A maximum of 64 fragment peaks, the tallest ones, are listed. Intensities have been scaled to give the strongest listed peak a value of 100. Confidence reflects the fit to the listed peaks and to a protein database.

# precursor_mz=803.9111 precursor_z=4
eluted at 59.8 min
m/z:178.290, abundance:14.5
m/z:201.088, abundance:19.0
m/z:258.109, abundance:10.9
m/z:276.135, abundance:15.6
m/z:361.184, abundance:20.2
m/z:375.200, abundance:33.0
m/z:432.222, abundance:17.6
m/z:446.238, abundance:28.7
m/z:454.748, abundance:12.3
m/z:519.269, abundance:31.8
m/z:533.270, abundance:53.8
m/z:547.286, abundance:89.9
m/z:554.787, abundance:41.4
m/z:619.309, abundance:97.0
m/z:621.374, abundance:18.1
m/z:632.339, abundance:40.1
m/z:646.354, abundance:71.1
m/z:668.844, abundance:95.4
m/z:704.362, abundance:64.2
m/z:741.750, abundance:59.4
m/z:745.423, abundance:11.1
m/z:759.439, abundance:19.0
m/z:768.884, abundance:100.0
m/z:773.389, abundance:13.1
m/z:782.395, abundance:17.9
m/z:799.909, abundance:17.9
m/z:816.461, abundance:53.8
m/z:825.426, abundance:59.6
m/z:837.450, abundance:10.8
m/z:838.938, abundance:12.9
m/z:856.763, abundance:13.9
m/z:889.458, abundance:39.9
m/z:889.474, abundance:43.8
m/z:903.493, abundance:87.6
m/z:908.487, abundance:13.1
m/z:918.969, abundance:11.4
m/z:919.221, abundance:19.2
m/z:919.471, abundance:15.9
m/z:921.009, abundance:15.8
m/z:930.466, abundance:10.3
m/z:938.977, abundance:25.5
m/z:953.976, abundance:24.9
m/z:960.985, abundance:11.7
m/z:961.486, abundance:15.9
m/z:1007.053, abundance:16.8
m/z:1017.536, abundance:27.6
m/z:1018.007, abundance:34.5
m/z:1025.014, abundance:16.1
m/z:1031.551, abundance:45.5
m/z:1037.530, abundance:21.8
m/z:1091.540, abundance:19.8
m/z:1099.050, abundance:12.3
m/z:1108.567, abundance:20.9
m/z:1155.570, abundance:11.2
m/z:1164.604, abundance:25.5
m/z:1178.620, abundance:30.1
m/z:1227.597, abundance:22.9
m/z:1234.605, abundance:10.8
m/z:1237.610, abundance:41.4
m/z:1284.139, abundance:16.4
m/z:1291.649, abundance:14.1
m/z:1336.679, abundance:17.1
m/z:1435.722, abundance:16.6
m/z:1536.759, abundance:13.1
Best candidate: KHEIISEAEAEVAEIQEQFQSGLVTAGE[Methyl]R
How sure: probable, 85%
Runners-up: another sequence or form (outside chance, 15%)
Modifications: methylation on E28
Molecular formula: C138H222N38O50
Precursor error: +4.8 ppm
Residues whose order the peaks leave open: K1-I5, S6-E7, G27-R29
Peak annotations: 768.884 (b14^2) | 619.309 (b11^2) | 668.844 (b12^2) | 547.286 (y5) | 903.493 (y9) | 646.354 (y6) | 704.362 (b13^2) | 825.426 (b15^2) | 816.461 (y8) | 1031.551 (y10) | 1237.610 (b11) | 554.787 (b10^2) | 889.458 (b16^2) | 1018.007 (b18^2) | 375.200 (y3) | 519.269 (b9^2) | 1178.620 (y11) | 446.238 (y4) | 938.977 (y17^2) | 953.976 (b17^2) | 1227.597 (b22^2) | 1037.530 (b9) | 1108.567 (b10) | 1091.540 (b19^2) | 759.439 (y7) | 201.088 (internal-EA) | 621.374 (b5) | 782.395 (y14^2) | 1336.679 (b12) | 1435.722 (y13) | 1284.139 (b23^2) | 276.135 (internal-QF) | 1536.759 (b14) | 773.389 (y14-18^2) | 908.487 (b8) | 838.938 (y15^2) | 454.748 (b8^2) | 1155.570 (b20^2) | 258.109 (internal-QE) | 837.450 (b7) | 930.466 (y17-17^2)

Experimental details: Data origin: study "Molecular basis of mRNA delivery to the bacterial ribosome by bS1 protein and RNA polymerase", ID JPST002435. Sample source (organism): Escherichia coli. The sample: fraction: peptide SEC fraction 6. The digest was prepared with trypsin. MS instrument: Orbitrap Fusion Lumos | fragmentation: HCD.